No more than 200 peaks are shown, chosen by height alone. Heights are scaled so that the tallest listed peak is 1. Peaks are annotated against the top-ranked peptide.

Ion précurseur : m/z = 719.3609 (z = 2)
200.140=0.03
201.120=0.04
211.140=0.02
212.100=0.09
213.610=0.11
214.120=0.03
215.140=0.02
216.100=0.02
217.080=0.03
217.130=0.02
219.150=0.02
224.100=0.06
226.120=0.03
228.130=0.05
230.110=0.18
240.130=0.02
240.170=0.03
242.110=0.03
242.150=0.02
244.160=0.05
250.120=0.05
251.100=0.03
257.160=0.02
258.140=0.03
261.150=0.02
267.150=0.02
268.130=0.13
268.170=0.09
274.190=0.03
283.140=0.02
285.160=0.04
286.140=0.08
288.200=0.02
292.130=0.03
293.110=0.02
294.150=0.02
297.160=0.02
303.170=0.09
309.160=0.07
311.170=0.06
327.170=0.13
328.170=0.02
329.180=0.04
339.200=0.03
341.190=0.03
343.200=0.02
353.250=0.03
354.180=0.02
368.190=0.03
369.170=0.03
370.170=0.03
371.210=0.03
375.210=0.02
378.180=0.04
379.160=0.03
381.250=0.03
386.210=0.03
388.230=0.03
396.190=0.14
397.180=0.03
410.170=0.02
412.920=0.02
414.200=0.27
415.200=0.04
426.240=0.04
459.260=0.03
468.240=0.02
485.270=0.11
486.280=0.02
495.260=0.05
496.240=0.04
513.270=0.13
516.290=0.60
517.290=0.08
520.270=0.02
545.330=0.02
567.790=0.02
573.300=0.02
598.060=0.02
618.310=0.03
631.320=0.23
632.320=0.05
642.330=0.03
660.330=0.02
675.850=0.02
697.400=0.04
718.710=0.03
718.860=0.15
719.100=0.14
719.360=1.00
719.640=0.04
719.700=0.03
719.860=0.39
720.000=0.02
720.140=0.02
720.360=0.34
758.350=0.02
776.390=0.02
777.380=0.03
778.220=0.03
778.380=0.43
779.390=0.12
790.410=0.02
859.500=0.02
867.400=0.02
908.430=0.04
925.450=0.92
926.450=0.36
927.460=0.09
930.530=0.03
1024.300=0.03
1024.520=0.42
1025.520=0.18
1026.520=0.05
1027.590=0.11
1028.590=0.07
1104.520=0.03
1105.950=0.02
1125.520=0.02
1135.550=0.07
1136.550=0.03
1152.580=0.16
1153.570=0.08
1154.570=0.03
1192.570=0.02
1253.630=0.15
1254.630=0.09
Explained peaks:
214.12: int NV
257.16: y2-NH3
258.14: a3
268.13: b3-H2O
274.19: y2
286.14: b3
311.17: int TQV-H2O
329.18: int TQV
371.21: y3-NH3
388.23: y3
396.19: b4-H2O
397.18: b4-NH3
410.17: int FFD
414.20: b4
415.20: b4 13C
459.26: y4
485.27: a5
495.26: b5-H2O
496.24: b5-NH3
513.27: b5
516.29: y5
517.29: y5 13C
567.79: y10-H2O++
573.30: int PTQVF
618.31: y11-H2O++
631.32: y6
632.32: y6 13C
642.33: b6-H2O
660.33: b6
675.85: y12++
719.36: precursor++
719.86: precursor++ 13C
720.36: precursor++ 13C2
778.38: y7
779.39: y7 13C
908.43: y8-NH3
925.45: y8
926.45: y8 13C
927.46: y8 13C2
1024.52: y9
1025.52: y9 13C
1026.52: y9 13C2
1135.55: y10-NH3
1136.55: y10-NH3 13C
1152.58: y10
1253.63: y11
1254.63: y11 13C
Ranked matches: {"SPTQVFFDGANVR": "99%"}
Mods: none
Molecular formula: C64H96N18O20
Bonds covered: 11 of 12
Precursor neutral mass: 1436.707 Da
Termini: one end was not made by the enzyme

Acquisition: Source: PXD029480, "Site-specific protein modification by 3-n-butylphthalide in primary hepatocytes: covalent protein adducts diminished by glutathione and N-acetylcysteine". Sample species: Rattus norvegicus. The study compares the hepatotoxicity of 3-n-butylphthalide and its major metabolites in primary human and rat hepatocytes, and maps covalent protein adducts formed by the reactive metabolite 3-OH-NBP. It also tests whether glutathione or N-acetylcysteine reduces these adducts. The single deposited run appears to be a control sample from rat hepatocytes. The protease used was trypsin. Mass spectrometer: Q Exactive HF-X.